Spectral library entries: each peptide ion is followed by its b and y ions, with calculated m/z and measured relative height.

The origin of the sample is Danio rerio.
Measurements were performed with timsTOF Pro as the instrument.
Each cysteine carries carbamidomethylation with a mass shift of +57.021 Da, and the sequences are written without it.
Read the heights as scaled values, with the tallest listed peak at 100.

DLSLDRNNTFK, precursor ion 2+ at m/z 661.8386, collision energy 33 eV
229.1183=33(b2)  294.1812=100(y2)  316.1503=5(b3)  395.2289=19(y3)  509.2718=22(y4)
544.2613=28(b5)  623.3148=6(y5)  700.3624=21(b6)  779.4158=19(y6)  814.4053=40(b7)
894.4428=7(y7)  928.4483=25(b8)  1007.5269=11(y8)  1029.4960=19(b9)  1094.5588=14(y9)
1176.5643=20(b10)

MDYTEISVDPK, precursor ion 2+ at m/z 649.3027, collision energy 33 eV
244.1656=100(y2)  247.0747=45(b2)  359.1925=80(y3)  410.1380=20(b3)  458.2609=33(y4)
511.1857=13(b4)  545.2930=26(y5)  640.2283=15(b5)  658.3770=47(y6)  753.3124=49(b6)
787.4196=20(y7)  840.3444=16(b7)  888.4673=27(y8)  1051.5306=32(y9)  1054.4397=34(b9)
1166.5576=30(y10)

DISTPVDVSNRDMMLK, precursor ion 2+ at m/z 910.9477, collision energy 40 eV
229.1183=100(b2)  260.1969=41(y2)  316.1503=53(b3)  391.2374=49(y3)  417.1980=41(b4)
514.2507=30(b5)  522.2778=46(y4)  613.3192=33(b6)  728.3461=59(b7)  827.4146=69(b8)
994.4808=67(y8)  1093.5493=86(y9)  1208.5762=36(y10)  1299.6176=31(b12)

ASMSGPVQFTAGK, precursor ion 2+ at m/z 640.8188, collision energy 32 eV
376.2191=84(y4)  377.1489=96(b4)  434.1704=45(b5)  523.2875=77(y5)  651.3461=16(y6)
750.4145=41(y7)  847.4672=100(y8)  904.4887=86(y9)  905.4186=73(b9)  991.5208=23(y10)
1006.4662=18(b10)

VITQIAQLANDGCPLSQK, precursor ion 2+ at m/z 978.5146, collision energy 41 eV
213.1598=17(b2)  275.1714=29(y2)  314.2074=37(b3)  362.2034=35(y3)  442.2660=60(b4)
475.2875=25(y4)  555.3501=48(b5)  572.3402=100(y5)  626.3872=32(b6)  732.3709=14(y6)
754.4457=33(b7)  789.3923=6(y7)  867.5298=7(b8)  904.4193=19(y8)  938.5670=6(b9)
1018.4622=13(y9)  1052.6099=7(b10)  1089.4994=6(y10)  1167.6368=7(b11)  1202.5834=12(y11)
1224.6583=21(b12)  1330.6420=31(y12)  1384.6890=18(b13)  1401.6791=33(y13)

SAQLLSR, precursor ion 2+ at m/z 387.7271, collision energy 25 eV
262.1510=10(y2)  287.1350=9(b3)  375.2350=24(y3)  400.2191=4(b4)  488.3191=100(y4)
600.3351=14(b6)  616.3777=39(y5)  687.4148=9(y6)

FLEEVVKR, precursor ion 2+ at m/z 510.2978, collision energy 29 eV
261.1598=20(b2)  303.2139=25(y2)  390.2024=8(b3)  402.2823=26(y3)  501.3507=26(y4)
519.2449=3(b4)  630.3933=42(y5)  717.3818=3(b6)  759.4359=100(y6)  872.5200=14(y7)

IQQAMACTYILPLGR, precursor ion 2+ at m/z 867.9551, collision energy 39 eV
370.2085=100(b3)  441.2456=9(b4)  442.2773=44(y4)  555.3613=19(y5)  572.2861=10(b5)
668.4454=33(y6)  803.3539=31(b7)  932.5564=36(y8)  1067.4648=20(b9)  1365.7018=9(y12)

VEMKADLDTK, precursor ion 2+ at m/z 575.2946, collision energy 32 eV
229.1183=100(b2)  248.1605=64(y2)  360.1588=63(b3)  363.1874=31(y3)  476.2715=93(y4)
488.2537=33(b4)  559.2908=69(b5)  591.2985=44(y5)  662.3356=93(y6)  674.3178=28(b6)
787.4019=36(b7)  790.4305=34(y7)  902.4288=62(b8)  921.4710=45(y8)  1050.5135=41(y9)

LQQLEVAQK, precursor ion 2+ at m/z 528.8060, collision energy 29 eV
242.1499=6(b2)  275.1714=18(y2)  346.2085=34(y3)  370.2085=18(b3)  445.2769=46(y4)
483.2926=23(b4)  574.3195=100(y5)  612.3351=18(b5)  687.4036=65(y6)  815.4622=40(y7)
943.5208=7(y8)

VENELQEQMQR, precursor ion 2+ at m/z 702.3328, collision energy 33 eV
229.1183=32(b2)  303.1775=35(y2)  343.1612=63(b3)  434.2180=48(y3)  472.2038=49(b4)
562.2766=76(y4)  585.2878=20(b5)  691.3192=100(y5)  713.3464=36(b6)  819.3777=48(y6)
932.4619=30(y7)  970.4476=62(b8)  1061.5044=27(y8)  1175.5474=20(y9)  1304.5900=8(y10)

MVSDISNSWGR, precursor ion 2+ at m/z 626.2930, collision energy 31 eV
231.1162=7(b2)  232.1404=19(y2)  318.1482=27(b3)  418.2197=38(y3)  433.1751=25(b4)
505.2518=33(y4)  546.2592=14(b5)  619.2947=25(y5)  633.2913=12(b6)  706.3267=86(y6)
819.4108=27(y7)  834.3662=20(b8)  934.4377=19(y8)  1021.4697=100(y9)  1120.5382=7(y10)

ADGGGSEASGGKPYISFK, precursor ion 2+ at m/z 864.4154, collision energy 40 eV
244.0928=24(b3)  294.1812=57(y2)  301.1143=21(b4)  358.1357=26(b5)  381.2133=41(y3)
445.1678=39(b6)  494.2973=10(y4)  574.2103=21(b7)  645.2474=16(b8)  657.3607=19(y5)
732.2795=28(b9)  754.4134=100(y6)  789.3010=20(b10)  846.3224=28(b11)  882.5084=26(y7)
939.5298=18(y8)  974.4174=21(b12)  996.5513=14(y9)  1083.5834=28(y10)  1154.6205=39(y11)
1283.6631=12(y12)  1347.6176=21(b15)  1370.6951=7(y13)  1427.7166=8(y14)

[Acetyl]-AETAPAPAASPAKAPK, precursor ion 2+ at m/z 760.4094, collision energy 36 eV
243.0975=47(b2)  244.1656=25(y2)  315.2027=45(y3)  344.1452=69(b3)  415.1823=93(b4)
443.2976=25(y4)  512.2351=32(b5)  514.3348=28(y5)  583.2722=11(b6)  611.3875=86(y6)
698.4196=48(y7)  769.4567=13(y8)  840.4938=70(y9)  937.5466=70(y10)  1008.5837=44(y11)
1105.6365=100(y12)  1176.6736=22(y13)  1276.6532=21(b14)  1277.7212=11(y14)